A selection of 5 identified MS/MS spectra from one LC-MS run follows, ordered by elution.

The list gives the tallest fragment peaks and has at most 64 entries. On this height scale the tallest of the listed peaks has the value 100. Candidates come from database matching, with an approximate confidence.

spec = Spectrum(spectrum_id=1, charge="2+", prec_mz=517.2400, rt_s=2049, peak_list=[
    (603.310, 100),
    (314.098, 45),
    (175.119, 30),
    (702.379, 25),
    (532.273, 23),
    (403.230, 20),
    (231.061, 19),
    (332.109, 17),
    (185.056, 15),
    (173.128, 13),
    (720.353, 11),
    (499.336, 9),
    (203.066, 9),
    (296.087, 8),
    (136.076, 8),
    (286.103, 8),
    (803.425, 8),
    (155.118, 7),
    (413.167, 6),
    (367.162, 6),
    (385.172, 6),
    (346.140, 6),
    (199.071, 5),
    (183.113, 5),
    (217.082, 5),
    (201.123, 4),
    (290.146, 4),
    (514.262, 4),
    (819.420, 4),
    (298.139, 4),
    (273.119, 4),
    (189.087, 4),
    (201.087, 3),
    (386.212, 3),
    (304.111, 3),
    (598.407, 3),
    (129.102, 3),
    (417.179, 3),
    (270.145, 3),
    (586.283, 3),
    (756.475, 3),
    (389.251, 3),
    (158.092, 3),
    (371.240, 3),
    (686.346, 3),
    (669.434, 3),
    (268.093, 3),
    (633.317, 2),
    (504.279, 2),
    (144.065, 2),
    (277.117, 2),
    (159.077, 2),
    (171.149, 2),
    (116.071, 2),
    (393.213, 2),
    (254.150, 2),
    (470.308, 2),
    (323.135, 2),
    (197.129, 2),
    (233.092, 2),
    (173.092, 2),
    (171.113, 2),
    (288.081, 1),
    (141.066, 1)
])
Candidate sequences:
1. DDTVAELDR, 90%
Modified residues: none | Elemental formula: C41H68N12O19 | Cleavages seen: 7 of 8
Peak labels: y1 (175.119); y2 (290.146); y3 (403.230); y4 (532.273); y5 (603.310); y6 (702.379); y7 (803.425); b2 (231.061); b3 (332.109); y1-NH3 (158.092); y2-NH3 (273.119); y4-H2O (514.262); y5-NH3 (586.283); y7-H2O 2+ (393.213); b3-H2O (314.098); b4-H2O (413.167); a2 (203.066); a3 (304.111); int(VA) (171.113); int(AE-CO) (173.092); int(TV-CO) (173.128); int(TV-H2O) (183.113); int(DT-CO) (189.087); int(DT-H2O) (199.071); int(AE) (201.087); int(TV) (201.123); int(DT) (217.082)

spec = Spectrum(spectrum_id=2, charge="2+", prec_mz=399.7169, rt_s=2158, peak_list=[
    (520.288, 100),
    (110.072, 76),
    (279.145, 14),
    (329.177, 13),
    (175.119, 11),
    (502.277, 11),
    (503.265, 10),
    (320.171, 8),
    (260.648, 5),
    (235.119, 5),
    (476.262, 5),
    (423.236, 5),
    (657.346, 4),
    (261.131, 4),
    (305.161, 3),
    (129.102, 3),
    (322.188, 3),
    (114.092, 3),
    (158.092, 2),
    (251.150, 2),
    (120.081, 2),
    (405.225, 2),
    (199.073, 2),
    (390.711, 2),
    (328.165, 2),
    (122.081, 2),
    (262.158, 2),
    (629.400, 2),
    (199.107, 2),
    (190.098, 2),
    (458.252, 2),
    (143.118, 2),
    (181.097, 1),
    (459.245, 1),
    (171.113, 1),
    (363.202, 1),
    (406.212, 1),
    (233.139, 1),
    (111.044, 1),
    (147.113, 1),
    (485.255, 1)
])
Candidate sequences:
1. (+42.01)-VHPTFR, 99%
Modified residues: acetylation on the N-terminus | Elemental formula: C37H55N11O9 | Cleavages seen: 5 of 5
Peak labels: y1 (175.119); y2 (322.188); y3 (423.236); y4 (520.288); y4 2+ (260.648); y5 (657.346); y5 2+ (329.177); b2 (279.145); y1-NH3 (158.092); y2-NH3 (305.161); y3-H2O (405.225); y3-NH3 (406.212); y4-H2O (502.277); y4-NH3 (503.265); y5-H2O 2+ (320.171); b2-H2O (261.131); a1 (114.092); a2 (251.150); parent-H2O 2+ (390.711); int(PT-CO) (171.113); int(PT-H2O) (181.097); int(PT) (199.107); int(HP) (235.119); immonium H (110.072); immonium F (120.081)

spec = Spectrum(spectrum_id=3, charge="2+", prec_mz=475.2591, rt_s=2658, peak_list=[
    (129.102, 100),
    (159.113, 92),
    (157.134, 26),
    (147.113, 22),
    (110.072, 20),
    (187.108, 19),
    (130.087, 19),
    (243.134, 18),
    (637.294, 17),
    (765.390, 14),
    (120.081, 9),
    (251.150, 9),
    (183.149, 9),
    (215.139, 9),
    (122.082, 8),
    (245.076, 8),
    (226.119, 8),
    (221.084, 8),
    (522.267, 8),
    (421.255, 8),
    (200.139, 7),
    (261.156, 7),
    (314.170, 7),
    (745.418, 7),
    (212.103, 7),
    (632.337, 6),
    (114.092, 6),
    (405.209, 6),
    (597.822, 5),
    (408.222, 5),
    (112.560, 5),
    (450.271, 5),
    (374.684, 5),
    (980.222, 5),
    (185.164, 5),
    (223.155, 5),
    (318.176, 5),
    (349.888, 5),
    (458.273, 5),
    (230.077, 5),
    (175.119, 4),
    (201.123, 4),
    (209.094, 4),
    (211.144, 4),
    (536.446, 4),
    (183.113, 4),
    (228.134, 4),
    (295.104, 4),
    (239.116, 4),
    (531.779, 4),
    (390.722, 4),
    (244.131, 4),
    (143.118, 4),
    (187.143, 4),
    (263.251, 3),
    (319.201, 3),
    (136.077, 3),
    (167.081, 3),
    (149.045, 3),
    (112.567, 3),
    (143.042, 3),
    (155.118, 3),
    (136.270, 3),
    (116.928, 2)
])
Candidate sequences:
1. ALKDNFNK, 99%
Modified residues: none | Elemental formula: C42H68N12O13 | Cleavages seen: 6 of 7
Peak labels: y1 (147.113); y2 (261.156); y3 (408.222); y4 (522.267); y5 (637.294); y6 (765.390); y1-H2O (129.102); y1-NH3 (130.087); y2-NH3 (244.131); y6-NH3 2+ (374.684); a2 (157.134); immonium F (120.081)

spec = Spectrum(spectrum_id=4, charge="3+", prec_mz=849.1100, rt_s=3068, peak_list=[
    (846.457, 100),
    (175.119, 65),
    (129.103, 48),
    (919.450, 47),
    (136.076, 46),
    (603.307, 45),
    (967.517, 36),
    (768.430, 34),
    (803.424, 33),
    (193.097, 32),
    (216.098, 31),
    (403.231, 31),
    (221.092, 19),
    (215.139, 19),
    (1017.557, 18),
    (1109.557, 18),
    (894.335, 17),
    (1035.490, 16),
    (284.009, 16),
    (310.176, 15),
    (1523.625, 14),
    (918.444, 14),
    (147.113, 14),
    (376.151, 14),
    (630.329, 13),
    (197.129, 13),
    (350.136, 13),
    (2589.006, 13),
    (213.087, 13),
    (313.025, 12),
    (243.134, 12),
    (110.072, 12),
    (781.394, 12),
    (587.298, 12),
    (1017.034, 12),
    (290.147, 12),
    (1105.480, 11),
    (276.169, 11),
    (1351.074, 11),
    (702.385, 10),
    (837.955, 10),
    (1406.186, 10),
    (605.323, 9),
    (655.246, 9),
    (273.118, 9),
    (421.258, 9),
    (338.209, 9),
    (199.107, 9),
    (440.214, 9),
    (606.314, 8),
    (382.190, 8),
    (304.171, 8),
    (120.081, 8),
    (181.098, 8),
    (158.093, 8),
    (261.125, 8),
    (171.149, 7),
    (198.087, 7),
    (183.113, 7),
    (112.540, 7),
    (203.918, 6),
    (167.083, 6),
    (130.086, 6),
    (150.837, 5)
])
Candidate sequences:
1. TIRLIEKQISQMADDTVAELDR, 90%
Modified residues: none | Elemental formula: C107H185N31O38S | Cleavages seen: 8 of 21
Peak labels: y1 (175.119); y2 (290.147); y3 (403.231); y5 (603.307); y6 (702.385); y7 (803.424); y8 (918.444); b2 (215.139); y1-NH3 (158.093); y2-NH3 (273.118); b2-H2O (197.129)

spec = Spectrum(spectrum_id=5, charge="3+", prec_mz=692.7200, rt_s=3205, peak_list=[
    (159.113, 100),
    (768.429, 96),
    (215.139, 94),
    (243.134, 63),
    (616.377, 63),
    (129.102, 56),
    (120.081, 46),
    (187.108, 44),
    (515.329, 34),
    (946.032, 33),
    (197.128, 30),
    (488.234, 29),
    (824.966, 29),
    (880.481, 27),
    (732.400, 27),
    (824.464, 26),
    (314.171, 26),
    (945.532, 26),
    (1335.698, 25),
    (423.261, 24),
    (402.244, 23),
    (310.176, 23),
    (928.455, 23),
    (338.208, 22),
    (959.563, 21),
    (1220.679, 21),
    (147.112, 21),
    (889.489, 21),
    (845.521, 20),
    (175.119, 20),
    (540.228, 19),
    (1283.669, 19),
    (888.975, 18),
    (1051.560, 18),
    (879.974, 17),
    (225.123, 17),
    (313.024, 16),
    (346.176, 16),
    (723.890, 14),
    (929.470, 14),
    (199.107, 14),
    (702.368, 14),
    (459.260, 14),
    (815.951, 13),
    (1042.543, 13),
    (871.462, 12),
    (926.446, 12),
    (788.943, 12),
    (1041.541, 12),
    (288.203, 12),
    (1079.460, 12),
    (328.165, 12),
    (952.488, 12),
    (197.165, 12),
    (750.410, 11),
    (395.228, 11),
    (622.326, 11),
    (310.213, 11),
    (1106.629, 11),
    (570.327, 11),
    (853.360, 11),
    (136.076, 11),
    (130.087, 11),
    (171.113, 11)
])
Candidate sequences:
1. SVIEALKDNFNKTLNIRT, 99%
Modified residues: none | Elemental formula: C91H154N26O29 | Cleavages seen: 11 of 17
Peak labels: y5 (616.377); y7 (845.521); y7 2+ (423.261); y8 (959.563); y9 (1106.629); y10 (1220.679); y11 (1335.698); y12 2+ (732.400); y13 2+ (788.943); y14 2+ (824.464); y15 2+ (888.975); y16 2+ (945.532); b2 (187.108); y12-NH3 2+ (723.890); y14-NH3 2+ (815.951); y15-H2O 2+ (879.974); y15-NH3 2+ (880.481); a2 (159.113); int(IEA) (314.171); immonium F (120.081); y14 2+ 13C (824.966); y16 2+ 13C (946.032)

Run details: Source organism: Homo sapiens. Fragmentation type: HCD.